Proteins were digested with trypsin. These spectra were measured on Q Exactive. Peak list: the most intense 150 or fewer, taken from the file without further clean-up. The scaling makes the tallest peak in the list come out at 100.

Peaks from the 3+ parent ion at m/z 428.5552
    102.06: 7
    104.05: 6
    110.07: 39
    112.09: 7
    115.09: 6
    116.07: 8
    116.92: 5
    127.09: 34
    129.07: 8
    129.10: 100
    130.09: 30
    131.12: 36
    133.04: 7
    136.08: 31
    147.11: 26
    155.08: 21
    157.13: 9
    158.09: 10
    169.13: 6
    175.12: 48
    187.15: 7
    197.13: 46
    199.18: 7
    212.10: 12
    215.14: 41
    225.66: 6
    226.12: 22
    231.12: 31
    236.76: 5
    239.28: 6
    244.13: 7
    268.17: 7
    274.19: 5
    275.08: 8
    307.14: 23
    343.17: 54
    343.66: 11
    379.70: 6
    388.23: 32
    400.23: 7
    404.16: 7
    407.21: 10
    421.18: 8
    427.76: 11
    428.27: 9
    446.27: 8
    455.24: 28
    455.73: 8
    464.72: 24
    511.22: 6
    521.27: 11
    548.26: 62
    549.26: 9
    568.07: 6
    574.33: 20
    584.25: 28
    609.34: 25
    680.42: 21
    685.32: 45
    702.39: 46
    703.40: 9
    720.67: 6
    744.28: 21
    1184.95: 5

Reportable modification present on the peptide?
Yes. Modification list: carbamidomethylation on C7.

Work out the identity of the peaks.
- 548.26: y5
- 343.17: y6++
- 175.12: y1
- 685.32: y6
- 215.14: a2
- 110.07: imm H
- 388.23: y4
- 464.72: y8++
- 521.27: y9++
- 343.66: y6++ iso1
- 158.09: y1-NH3
- 407.21: y7++
- 549.26: y5 iso1
- 275.08: internal-C(cam)GG
- 102.06: a1
- 112.09: imm R-NH3
- 133.04: imm C(cam)
- 274.19: y2

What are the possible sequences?
1. ELIDKHC(cam)GGVR (99%)

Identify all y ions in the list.
y1, y2, y4, y5, y6, y7, y8 and y9.

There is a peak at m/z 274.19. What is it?
mz=274.19; ion=y2; description=the last 2 residues (VR), charge 1+

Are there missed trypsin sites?
1 missed, following K5.

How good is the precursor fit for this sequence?
Referenced to the computed m/z of 428.5557, the error is -1.1 ppm.